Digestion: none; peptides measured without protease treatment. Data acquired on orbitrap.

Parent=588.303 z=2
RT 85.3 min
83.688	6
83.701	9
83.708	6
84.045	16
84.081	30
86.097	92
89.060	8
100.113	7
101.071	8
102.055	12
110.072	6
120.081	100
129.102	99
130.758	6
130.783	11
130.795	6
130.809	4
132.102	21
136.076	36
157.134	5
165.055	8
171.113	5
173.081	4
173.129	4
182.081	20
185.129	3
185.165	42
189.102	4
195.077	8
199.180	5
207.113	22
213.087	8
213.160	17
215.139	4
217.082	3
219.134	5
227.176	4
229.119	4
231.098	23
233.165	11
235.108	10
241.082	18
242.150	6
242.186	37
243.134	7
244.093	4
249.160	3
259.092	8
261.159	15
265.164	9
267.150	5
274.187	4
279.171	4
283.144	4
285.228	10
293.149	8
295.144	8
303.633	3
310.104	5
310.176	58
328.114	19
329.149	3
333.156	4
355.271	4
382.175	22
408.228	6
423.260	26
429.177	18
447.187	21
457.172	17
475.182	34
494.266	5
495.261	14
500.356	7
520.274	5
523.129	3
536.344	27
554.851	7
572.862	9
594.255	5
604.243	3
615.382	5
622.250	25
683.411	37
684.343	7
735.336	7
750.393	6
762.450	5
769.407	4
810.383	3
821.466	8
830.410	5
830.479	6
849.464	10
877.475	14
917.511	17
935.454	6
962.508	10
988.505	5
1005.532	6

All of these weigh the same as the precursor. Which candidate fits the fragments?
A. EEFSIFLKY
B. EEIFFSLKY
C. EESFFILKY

Best fit: C
A count of matched b and y ions gives 6 for A, 5 for B and 8 for C.

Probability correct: 0.99
Peak identities: 182.081 (y1) | 310.176 (y2) | 423.260 (y3) | 536.344 (y4) | 683.411 (y5) | 830.479 (y6) | 917.511 (y7) | 259.092 (b2) | 293.149 (y2-NH3) | 241.082 (b2-H2O) | 328.114 (b3-H2O) | 475.182 (b4-H2O) | 622.250 (b5-H2O) | 735.336 (b6-H2O) | 102.055 (a1) | 231.098 (a2) | 199.180 (int(IL-CO)) | 207.113 (int(SF-CO)) | 217.082 (int(ES)) | 227.176 (int(IL)) | 233.165 (int(FI-CO)) | 235.108 (int(SF)) | 242.186 (int(LK)) | 261.159 (int(FI)) | 267.150 (int(FF-CO)) | 295.144 (int(FF)) | 355.271 (int(ILK)) | 382.175 (int(SFF)) | 408.228 (int(FFI)) | 495.261 (int(SFFI)) | 84.045 (imm(E-H2O)) | 84.081 (imm(K-NH3)) | 86.097 (imm(L/I)) | 120.081 (imm(F)) | 136.076 (imm(Y))